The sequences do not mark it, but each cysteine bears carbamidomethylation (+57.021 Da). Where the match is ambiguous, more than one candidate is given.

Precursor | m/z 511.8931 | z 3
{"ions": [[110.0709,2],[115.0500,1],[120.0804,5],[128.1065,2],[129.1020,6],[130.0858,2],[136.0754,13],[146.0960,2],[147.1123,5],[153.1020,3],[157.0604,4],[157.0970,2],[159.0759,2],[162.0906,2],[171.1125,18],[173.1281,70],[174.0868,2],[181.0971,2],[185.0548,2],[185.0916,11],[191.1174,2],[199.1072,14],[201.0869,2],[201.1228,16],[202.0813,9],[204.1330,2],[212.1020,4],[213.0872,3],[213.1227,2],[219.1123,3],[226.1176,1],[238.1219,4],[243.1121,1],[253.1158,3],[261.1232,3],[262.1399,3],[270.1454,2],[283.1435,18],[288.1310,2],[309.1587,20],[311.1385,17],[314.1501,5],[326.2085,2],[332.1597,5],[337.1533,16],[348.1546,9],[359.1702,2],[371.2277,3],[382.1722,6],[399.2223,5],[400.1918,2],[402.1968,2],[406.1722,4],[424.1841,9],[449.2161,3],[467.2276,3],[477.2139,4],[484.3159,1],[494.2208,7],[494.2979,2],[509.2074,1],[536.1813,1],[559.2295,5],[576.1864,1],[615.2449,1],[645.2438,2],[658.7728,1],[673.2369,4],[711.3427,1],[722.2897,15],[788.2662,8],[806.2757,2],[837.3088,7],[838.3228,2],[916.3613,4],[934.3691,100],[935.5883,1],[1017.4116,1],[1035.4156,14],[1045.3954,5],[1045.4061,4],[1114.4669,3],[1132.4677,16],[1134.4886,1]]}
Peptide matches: {"SLSNPTPDYCHDK": "secure, 99%"}
Modified residues: only the fixed ones
Formula: C64H96N18O24S
Monoisotopic mass: 1532.6566 Da
Mass error: +0.6 ppm
Matched intensity: 64%
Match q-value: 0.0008
Residues whose order the peaks leave open: S1-L2, S3-N4, C10-H11
Ion assignments: y1 = 147.11, y2 = 262.14, y4 = 559.23, y5 = 722.29, y6 = 837.31, y7 = 934.37, y8 = 1035.42, y9 = 1132.47, b2 = 201.12, b4 = 402.20, y1-H2O = 129.10, y1-NH3 = 130.09, y3-NH3 = 382.17, y7-H2O = 916.36, y8-H2O = 1017.41, y8-H2O^2 = 509.21, y9-H2O = 1114.47, y10-NH3^2 = 615.24, b3-H2O = 270.15, a2 = 173.13, int PT-CO = 171.11, int SN-CO = 174.09, int PT-H2O = 181.10, int PD-CO = 185.09, int PT = 199.11, int SN = 202.08, int NP = 212.10, int PD = 213.09, int PDYC = 536.18, int DYCH = 576.19, int PDYCH = 673.24, int PDYCHD = 788.27, H immonium = 110.07, Y immonium = 136.08

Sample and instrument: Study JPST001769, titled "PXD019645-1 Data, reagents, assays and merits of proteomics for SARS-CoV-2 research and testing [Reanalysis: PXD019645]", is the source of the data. Protein digestion was performed with trypsin. Instrument of acquisition: Orbitrap Fusion Lumos.